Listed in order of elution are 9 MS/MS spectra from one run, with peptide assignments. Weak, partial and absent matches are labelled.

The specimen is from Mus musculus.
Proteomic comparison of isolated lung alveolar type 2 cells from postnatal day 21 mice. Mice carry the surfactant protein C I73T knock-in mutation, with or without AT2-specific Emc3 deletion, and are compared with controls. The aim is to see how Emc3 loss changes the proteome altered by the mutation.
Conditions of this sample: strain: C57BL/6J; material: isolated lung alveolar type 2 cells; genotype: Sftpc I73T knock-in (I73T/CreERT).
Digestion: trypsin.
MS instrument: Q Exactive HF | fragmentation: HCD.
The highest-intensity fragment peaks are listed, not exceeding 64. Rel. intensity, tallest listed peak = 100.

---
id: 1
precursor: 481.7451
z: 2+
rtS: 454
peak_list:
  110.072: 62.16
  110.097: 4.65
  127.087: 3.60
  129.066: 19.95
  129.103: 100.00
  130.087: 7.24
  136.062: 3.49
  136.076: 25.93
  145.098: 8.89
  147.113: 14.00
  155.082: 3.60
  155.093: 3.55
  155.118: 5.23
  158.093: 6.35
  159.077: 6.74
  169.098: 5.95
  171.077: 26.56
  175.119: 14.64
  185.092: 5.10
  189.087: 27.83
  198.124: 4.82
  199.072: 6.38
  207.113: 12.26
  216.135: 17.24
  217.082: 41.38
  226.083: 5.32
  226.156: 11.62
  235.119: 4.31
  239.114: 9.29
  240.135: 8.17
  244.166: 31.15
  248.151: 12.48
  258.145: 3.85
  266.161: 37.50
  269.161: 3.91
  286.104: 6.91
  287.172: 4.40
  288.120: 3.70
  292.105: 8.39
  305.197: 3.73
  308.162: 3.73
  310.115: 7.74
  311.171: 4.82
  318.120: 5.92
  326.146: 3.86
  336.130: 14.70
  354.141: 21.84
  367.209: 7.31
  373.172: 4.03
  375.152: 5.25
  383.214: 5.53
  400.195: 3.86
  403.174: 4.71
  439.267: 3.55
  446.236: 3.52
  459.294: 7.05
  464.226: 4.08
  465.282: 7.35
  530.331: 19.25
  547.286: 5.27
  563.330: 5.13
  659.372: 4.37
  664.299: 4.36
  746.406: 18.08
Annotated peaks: 147.113 is y1, 244.166 is y2, 459.294 is y4, 530.331 is y5, 659.372 is y6, 746.406 is y7, 217.082 is b2, 129.103 is y1-H2O, 130.087 is y1-NH3, 226.156 is y2-H2O, 199.072 is b2-H2O, 286.104 is b3-H2O, 189.087 is a2, 269.161 is int. ASK-H2O, 287.172 is int. ASK, 288.120 is int. SEA, 375.152 is int. SEAS
Proposed sequence: TDSEASKPK
Match probability: 0.99
Lower-ranked matches: none found

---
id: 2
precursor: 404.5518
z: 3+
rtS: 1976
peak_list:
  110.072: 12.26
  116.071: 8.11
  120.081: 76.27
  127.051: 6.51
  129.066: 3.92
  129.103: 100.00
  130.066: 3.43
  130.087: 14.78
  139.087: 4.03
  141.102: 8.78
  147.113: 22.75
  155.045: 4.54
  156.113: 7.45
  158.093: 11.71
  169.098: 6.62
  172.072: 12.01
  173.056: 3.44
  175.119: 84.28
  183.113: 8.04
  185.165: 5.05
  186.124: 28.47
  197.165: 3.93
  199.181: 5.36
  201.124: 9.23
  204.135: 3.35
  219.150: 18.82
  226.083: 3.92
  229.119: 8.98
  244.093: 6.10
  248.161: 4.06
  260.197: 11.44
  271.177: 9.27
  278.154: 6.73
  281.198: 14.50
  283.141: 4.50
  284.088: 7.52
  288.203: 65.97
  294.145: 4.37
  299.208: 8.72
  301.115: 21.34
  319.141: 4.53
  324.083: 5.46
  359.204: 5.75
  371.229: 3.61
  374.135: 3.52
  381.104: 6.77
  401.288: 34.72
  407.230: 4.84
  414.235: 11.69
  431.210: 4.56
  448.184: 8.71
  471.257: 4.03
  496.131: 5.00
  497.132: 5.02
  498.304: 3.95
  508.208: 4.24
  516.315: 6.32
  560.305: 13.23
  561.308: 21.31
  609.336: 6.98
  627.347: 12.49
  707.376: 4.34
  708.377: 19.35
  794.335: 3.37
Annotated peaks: 175.119 is y1, 288.203 is y2, 401.288 is y3, 516.315 is y4, 627.347 is y5, 186.124 is b2, 299.208 is b3, 414.235 is b4, 471.257 is b5, 158.093 is y1-NH3, 271.177 is y2-NH3, 498.304 is y4-H2O, 609.336 is y5-H2O, 169.098 is b2-NH3, 281.198 is b3-H2O, 141.102 is b3-H2O++, 794.335 is b8-NH3
Proposed sequence: GKLDGNQ(-17.03)DLIR
Match probability: 0.65
Lower-ranked matches: GKLDGN(-17.03)QDLIR (prob. 0.10)
Positional isomers that this scan does not fully resolve.

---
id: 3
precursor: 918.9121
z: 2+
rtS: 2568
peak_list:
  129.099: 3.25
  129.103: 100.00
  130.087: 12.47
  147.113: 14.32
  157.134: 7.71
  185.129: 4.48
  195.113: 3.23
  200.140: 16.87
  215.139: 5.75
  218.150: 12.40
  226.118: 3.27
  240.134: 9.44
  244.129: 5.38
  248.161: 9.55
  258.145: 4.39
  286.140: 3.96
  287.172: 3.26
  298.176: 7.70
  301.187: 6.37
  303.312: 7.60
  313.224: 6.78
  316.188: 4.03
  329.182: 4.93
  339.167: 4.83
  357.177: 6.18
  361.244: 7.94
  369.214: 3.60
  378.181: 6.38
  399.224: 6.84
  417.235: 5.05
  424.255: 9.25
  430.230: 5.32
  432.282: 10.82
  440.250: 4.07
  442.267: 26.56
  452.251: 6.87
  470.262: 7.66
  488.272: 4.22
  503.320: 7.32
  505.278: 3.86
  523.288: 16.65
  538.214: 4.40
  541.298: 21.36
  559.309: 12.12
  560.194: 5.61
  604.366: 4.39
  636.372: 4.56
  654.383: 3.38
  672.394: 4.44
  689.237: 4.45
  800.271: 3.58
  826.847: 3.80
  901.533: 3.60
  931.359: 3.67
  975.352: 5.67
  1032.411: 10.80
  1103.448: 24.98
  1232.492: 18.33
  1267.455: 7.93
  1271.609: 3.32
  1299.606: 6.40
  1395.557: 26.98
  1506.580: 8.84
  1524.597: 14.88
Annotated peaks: 147.113 is y1, 218.150 is y2, 378.181 is y3, 538.214 is y4, 689.237 is y5, 931.359 is y7, 1032.411 is y8, 1103.448 is y9, 1232.492 is y10, 1395.557 is y11, 1524.597 is y12, 826.847 is y13++, 185.129 is b2, 313.224 is b3, 442.267 is b4, 1299.606 is b11, 129.103 is y1-H2O, 130.087 is y1-NH3, 200.140 is y2-H2O, 800.271 is y6-H2O, 1506.580 is y12-H2O, 424.255 is b4-H2O, 157.134 is a2, 1271.609 is a11, 329.182 is int. AKE
Proposed sequence: LAKEYEATLEEC(+57.02)C(+57.02)AK + a sodium ion in place of a proton (+21.982 Da) (site open)
Match probability: 0.90
Lower-ranked matches: none found

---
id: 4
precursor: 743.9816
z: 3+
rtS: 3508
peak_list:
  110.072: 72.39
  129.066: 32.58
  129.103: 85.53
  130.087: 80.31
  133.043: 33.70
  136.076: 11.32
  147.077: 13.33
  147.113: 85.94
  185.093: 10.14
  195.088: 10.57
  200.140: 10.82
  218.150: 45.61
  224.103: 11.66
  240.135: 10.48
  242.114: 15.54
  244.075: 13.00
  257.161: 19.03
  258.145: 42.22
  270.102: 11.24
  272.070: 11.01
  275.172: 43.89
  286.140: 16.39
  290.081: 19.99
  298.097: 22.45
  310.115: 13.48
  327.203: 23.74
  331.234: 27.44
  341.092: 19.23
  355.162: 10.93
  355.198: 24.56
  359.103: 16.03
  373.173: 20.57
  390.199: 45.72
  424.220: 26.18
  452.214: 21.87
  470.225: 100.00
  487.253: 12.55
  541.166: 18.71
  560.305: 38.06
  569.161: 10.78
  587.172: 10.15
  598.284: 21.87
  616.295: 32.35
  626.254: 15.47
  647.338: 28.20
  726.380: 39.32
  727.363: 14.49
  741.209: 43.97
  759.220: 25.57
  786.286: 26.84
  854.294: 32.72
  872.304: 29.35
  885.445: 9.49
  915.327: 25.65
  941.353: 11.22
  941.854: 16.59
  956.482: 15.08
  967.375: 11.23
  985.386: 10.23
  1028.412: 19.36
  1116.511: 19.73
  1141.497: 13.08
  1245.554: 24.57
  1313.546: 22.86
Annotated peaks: 147.113 is y1, 218.150 is y2, 331.234 is y3, 885.445 is y8, 956.482 is y9, 1116.511 is y10, 1245.554 is y11, 290.081 is b2, 587.172 is b4, 759.220 is b6, 872.304 is b7, 985.386 is b8, 129.103 is y1-H2O, 130.087 is y1-NH3, 200.140 is y2-H2O, 727.363 is y13-H2O++, 272.070 is b2-H2O, 569.161 is b4-H2O, 741.209 is b6-H2O, 854.294 is b7-H2O, 967.375 is b8-H2O, 941.353 is b16-H2O++, 195.088 is int. HG, 270.102 is int. C(+57.02)H-CO, 286.140 is int. GDL, 298.097 is int. C(+57.02)H, 310.115 is int. HGD, 110.072 is imm H, 133.043 is imm C(cam), 941.854 is b16-H2O++ isotope
Proposed sequence: EC(+57.02)C(+57.02)HGDLLEC(+57.02)ADDRAD(-18.01)LAK
Match probability: 0.30
Lower-ranked matches: EC(+57.02)C(+57.02)HGDLLEC(+57.02)AD(-18.01)DRADLAK (prob. 0.30); EC(+57.02)C(+57.02)HGDLLEC(+57.02)ADD(-18.01)RADLAK (prob. 0.30)
Positional isomers that this scan does not fully resolve.

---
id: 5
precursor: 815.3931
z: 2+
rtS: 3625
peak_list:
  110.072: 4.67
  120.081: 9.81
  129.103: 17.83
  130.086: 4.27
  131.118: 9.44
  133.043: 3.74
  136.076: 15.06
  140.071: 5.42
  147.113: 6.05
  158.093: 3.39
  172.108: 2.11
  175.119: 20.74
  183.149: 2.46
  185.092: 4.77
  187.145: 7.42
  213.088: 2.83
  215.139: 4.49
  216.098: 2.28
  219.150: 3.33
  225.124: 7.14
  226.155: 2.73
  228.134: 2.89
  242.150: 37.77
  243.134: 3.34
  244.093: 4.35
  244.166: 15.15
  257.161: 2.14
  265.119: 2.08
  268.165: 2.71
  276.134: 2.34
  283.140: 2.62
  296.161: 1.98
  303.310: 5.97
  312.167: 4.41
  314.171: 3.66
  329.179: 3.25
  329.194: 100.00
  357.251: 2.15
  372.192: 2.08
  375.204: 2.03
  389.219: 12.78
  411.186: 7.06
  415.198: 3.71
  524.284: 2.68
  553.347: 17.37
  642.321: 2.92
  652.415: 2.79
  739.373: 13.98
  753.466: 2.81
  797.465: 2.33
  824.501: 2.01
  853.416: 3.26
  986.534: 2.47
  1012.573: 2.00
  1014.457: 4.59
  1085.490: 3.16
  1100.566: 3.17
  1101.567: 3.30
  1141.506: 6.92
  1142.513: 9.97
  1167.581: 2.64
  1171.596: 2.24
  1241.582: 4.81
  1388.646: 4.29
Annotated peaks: none
Proposed sequence: no peptide assigned

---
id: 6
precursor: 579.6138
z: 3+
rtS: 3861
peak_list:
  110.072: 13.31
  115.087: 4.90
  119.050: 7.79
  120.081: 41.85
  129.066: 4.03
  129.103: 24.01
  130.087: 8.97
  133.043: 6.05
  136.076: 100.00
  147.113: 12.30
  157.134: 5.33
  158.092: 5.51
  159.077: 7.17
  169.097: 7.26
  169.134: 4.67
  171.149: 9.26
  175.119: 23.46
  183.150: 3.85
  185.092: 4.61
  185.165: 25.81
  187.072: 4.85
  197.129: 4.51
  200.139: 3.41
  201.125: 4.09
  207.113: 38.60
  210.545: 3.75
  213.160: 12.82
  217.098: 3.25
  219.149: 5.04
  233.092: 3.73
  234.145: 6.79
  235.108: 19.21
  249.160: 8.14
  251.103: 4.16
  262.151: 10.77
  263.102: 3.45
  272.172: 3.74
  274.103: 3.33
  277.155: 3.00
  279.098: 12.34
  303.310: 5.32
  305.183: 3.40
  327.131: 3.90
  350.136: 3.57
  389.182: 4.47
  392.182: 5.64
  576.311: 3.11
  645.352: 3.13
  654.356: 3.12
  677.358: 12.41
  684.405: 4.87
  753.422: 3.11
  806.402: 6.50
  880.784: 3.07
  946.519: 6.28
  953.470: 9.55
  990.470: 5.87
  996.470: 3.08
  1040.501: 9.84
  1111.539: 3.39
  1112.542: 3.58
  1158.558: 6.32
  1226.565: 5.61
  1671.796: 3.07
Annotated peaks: 175.119 is y1, 262.151 is y2, 576.311 is y4, 677.358 is y5, 806.402 is y6, 953.470 is y7, 1040.501 is y8, 1111.539 is y9, 1226.565 is y10, 235.108 is b2, 158.092 is y1-NH3, 217.098 is b2-H2O, 207.113 is a2, 159.077 is int. AS, 187.072 is int. DA, 249.160 is int. LY-CO, 251.103 is int. YD-CO, 274.103 is int. DAS, 277.155 is int. LY, 279.098 is int. YD, 350.136 is int. YDA, 392.182 is int. LYD, 120.081 is imm F, 136.076 is imm Y, 1112.542 is y9 isotope
Proposed sequence: YALYDASFETK(+57.02)ESR
Match probability: 0.65
Lower-ranked matches: YALYDASFETKE(+57.02)SR (prob. 0.10)
Positional isomers that this scan does not fully resolve.

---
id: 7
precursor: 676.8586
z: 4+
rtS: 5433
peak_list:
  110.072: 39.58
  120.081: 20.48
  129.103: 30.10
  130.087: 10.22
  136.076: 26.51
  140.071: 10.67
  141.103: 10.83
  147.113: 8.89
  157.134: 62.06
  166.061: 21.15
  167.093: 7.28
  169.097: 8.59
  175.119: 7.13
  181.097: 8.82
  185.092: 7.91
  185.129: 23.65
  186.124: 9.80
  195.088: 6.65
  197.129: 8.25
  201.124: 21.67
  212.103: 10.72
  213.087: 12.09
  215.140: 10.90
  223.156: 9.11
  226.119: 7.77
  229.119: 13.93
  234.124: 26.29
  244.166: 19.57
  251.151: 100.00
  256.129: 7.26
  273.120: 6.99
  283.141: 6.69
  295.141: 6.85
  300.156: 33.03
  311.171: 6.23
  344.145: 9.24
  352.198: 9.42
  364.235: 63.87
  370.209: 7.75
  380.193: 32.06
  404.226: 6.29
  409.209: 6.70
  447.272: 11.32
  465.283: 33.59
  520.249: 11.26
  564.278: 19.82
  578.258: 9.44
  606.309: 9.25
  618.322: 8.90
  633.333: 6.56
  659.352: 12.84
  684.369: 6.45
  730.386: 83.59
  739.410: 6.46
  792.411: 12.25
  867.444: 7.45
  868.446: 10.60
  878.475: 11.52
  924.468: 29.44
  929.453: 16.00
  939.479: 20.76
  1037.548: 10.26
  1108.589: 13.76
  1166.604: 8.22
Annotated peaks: 175.119 is y1, 520.249 is y6, 633.333 is y7, 730.386 is y8, 867.444 is y9, 924.468 is y10, 1037.548 is y11, 1108.589 is y12, 185.129 is b2, 300.156 is b3, 157.134 is a2, 273.120 is int. SGGA, 344.145 is int. DLD, 352.198 is int. PSK(+57.02)-H2O, 370.209 is int. PSK(+57.02), 684.369 is int. PSK(+57.02)TNV, 110.072 is imm H
Proposed sequence: ALDLDPSK(+57.02)TNVSGGAIALGHPLGGSGSR
Match probability: 0.35
Lower-ranked matches: none found

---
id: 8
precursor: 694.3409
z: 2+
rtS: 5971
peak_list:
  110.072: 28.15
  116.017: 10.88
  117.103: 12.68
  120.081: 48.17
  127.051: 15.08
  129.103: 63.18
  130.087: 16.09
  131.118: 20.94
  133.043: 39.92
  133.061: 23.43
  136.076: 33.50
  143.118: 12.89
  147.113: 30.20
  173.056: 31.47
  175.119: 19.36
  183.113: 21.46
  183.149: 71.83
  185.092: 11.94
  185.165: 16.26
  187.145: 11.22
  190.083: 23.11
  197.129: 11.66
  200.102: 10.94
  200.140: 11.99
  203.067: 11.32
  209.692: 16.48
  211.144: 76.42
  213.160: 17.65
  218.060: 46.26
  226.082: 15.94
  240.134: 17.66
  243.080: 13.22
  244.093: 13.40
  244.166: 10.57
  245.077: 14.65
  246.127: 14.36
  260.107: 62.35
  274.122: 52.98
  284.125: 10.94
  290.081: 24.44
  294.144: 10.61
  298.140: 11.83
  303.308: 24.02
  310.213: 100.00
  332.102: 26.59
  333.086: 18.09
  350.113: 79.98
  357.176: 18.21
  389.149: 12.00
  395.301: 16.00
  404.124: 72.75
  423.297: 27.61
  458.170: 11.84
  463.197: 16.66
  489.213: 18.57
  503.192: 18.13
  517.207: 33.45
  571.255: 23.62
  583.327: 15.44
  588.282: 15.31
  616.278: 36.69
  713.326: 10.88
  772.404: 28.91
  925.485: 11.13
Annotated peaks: 133.061 is y1, 190.083 is y2, 350.113 is y3, 463.197 is y4, 772.404 is y7, 260.107 is b2, 389.149 is b3, 503.192 is b4, 616.278 is b5, 713.326 is b6, 925.485 is b8, 173.056 is y2-NH3, 332.102 is y3-H2O, 333.086 is y3-NH3, 588.282 is a5, 310.213 is int. PIV, 357.176 is int. ENI, 404.124 is int. C(+57.02)EN, 423.297 is int. IPIV, 517.207 is int. C(+57.02)ENI, 583.327 is int. PIVLC(+57.02), 133.043 is imm C(cam)
Proposed sequence: VC(+57.02)ENIPIVLC(+57.02)GN
Match probability: 0.99
Lower-ranked matches: none found

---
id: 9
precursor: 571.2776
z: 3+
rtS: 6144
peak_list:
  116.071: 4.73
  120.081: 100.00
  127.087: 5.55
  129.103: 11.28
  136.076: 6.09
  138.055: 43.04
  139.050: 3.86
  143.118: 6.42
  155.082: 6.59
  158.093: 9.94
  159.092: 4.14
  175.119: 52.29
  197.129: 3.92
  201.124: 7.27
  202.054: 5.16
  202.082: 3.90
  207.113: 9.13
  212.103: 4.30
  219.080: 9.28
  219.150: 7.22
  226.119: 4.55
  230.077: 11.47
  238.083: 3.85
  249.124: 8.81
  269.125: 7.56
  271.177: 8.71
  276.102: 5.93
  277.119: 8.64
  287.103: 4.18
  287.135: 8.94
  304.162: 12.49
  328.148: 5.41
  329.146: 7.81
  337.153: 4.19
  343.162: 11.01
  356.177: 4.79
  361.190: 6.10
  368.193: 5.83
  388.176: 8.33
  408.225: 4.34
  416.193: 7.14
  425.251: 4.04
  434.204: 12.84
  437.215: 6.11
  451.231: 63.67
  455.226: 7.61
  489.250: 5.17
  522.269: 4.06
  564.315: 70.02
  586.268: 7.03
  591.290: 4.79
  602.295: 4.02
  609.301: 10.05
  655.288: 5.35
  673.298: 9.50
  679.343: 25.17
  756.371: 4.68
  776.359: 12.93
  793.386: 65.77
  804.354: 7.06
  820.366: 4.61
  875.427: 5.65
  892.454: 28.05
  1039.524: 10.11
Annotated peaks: 175.119 is y1, 304.162 is y2, 451.231 is y3, 226.119 is y3++, 564.315 is y4, 679.343 is y5, 793.386 is y6, 892.454 is y7, 1039.524 is y8, 155.082 is b2, 212.103 is b3, 586.268 is b6, 673.298 is b7, 820.366 is b8, 158.093 is y1-NH3, 287.135 is y2-NH3, 434.204 is y3-NH3, 776.359 is y6-NH3, 875.427 is y7-NH3, 408.225 is b5-CH4SO, 522.269 is b6-CH4SO, 609.301 is b7-CH4SO, 655.288 is b7-H2O, 756.371 is b8-CH4SO, 127.087 is a2, 202.082 is int. NS, 230.077 is int. ND, 249.124 is int. FE-CO, 277.119 is int. FE, 329.146 is int. VND, 343.162 is int. NDI, 361.190 is int. FVN, 120.081 is imm F
Proposed sequence: AT(-18.01)GIM(+15.99)NSFVNDIFER
Match probability: 0.75
Lower-ranked matches: ATGIM(+15.99)NS(-18.01)FVNDIFER (prob. 0.10)
Positional isomers that this scan does not fully resolve.